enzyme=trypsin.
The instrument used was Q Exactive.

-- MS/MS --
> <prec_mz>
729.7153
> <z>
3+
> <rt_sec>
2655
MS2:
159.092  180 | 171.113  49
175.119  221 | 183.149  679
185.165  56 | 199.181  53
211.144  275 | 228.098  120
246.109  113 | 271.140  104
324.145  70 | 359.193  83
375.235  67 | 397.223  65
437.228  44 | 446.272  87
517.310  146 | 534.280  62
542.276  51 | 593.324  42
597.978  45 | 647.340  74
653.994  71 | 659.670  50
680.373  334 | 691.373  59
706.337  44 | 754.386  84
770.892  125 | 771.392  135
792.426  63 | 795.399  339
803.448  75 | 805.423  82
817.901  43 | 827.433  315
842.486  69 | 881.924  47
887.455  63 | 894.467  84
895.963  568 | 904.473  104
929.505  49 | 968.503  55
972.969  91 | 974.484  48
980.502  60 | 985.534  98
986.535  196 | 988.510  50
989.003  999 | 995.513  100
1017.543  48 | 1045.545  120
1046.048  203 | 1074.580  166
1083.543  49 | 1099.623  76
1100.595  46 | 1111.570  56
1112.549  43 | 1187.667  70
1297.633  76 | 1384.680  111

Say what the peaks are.
imm(W) 159.092, y1 175.119, a2 183.149, b2 211.144, WH internal 324.145, y3 375.235, b3 397.223, IWH internal 437.228, y4 446.272, y5 517.310, b4 534.280, b10 2+ 647.340, y16 3+ 659.670, y6 680.373, b12 2+ 754.386, y13 2+ 770.892, y13 2+ isotope 771.392, y7 795.399, y14 2+ 827.433, y15-NH3 2+ 887.455, y8 894.467, y15 2+ 895.963, y16 2+ 989.003, y9 995.513, y17 2+ 1045.545, y17 2+ isotope 1046.048, y12 1384.680

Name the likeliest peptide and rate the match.
PIWHIRPYETVDYAATVR, 99%
Looks chimeric with: AAQLGLTTAVVEER/2 at m/z 729.40, with b3 271.140, y8 904.473, y10 1074.580, y11 1187.667